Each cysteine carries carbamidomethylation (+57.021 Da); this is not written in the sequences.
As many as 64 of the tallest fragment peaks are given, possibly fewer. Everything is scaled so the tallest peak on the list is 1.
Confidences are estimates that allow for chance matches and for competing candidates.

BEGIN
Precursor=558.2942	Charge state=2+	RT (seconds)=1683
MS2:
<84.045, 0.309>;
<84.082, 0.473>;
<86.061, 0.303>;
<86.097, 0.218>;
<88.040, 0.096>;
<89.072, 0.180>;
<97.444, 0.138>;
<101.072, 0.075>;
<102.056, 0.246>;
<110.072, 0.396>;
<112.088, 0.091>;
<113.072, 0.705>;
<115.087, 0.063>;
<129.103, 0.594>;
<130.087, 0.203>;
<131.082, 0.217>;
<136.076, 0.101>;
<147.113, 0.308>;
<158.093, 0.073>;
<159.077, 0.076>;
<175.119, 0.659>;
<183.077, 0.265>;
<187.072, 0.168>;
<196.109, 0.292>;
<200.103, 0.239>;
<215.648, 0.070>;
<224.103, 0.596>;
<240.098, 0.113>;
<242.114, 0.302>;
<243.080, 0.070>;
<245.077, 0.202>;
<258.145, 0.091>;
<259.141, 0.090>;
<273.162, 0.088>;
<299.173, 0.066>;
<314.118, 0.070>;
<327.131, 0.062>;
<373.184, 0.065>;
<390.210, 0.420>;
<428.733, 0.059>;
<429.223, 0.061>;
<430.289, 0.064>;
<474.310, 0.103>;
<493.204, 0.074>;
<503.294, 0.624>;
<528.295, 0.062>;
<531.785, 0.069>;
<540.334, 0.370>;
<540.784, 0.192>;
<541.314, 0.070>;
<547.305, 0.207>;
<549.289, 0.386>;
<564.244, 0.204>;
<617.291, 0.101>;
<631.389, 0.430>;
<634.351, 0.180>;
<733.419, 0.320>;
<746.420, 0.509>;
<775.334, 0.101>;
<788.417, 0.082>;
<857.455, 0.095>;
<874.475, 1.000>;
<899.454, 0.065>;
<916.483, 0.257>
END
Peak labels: 175.119 is y1, 390.210 is y3, 503.294 is y4, 631.389 is y5, 746.420 is y6, 874.475 is y7, 242.114 is b2, 158.093 is y1-NH3, 259.141 is y2-NH3, 373.184 is y3-NH3, 857.455 is y7-NH3, 428.733 is y7-H2O++, 429.223 is y7-NH3++, 224.103 is b2-H2O, 86.061 is a1, 549.289 is prec-H2O++, 84.045 is Q-NH3 immonium, 84.082 is K-NH3 immonium, 86.097 is L/I immonium, 88.040 is D immonium, 101.072 is Q immonium, 112.088 is R-NH3 immonium
Peptide matches:
#1 [Acetyl]-AQQDKLNTR	strong
Monoisotopic mass: 1114.5731 Da
Precursor mass error: +0.7 ppm
Organism: Mus musculus
Precursor neutral mass: 1114.574 Da

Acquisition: Sample species: Mus musculus. Recorded for this sample: material: whole brain lysate immunoprecipitate; treatment: anti-Gαo IP, GDP; dose: 100 µM nucleotide; extract: gel plug in-gel tryptic digest. Digest: trypsin. Mass spectrometer: Q Exactive Plus. Fragmentation method: HCD.